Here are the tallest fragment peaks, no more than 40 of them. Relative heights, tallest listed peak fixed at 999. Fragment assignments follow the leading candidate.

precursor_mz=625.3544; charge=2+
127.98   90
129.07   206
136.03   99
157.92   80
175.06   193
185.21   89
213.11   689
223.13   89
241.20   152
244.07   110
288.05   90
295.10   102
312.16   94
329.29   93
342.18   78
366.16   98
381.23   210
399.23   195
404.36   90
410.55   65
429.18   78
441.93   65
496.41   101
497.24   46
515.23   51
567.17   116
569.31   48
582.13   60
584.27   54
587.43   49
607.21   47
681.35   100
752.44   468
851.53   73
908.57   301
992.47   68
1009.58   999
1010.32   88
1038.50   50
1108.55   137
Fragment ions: 175.06 y1; 213.11 a2; 223.13 b2-H2O; 241.20 b2; 295.10 y2-NH3; 312.16 y2; 342.18 b3; 366.16 y3-NH3; 381.23 b4-H2O; 399.23 b4; 496.41 y4 or y10-H2O++; 569.31 b6; 681.35 y6; 752.44 y7; 851.53 y8; 908.57 y9; 992.47 y10-NH3; 1009.58 y10; 1108.55 y11
Proposed peptides:
- [+42.0106]-VVTGVANALAHR - 0.85
Chemical formula: C54H92N18O16
Theoretical neutral mass: 1248.6939 Da
Bonds covered: 8 of 11
Source protein: Hemoglobin fetal subunit beta (P02081)
Residues: 132-143
Protein's organism: Bos taurus
Precursor neutral mass: 1248.694 Da

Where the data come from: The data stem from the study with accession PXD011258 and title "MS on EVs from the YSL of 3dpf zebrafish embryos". Sample origin: Danio rerio. The sample was digested using trypsin. Run on LTQ Orbitrap, fragmented with HCD. Low-resolution MS/MS; allow 0.5 m/z on fragment masses.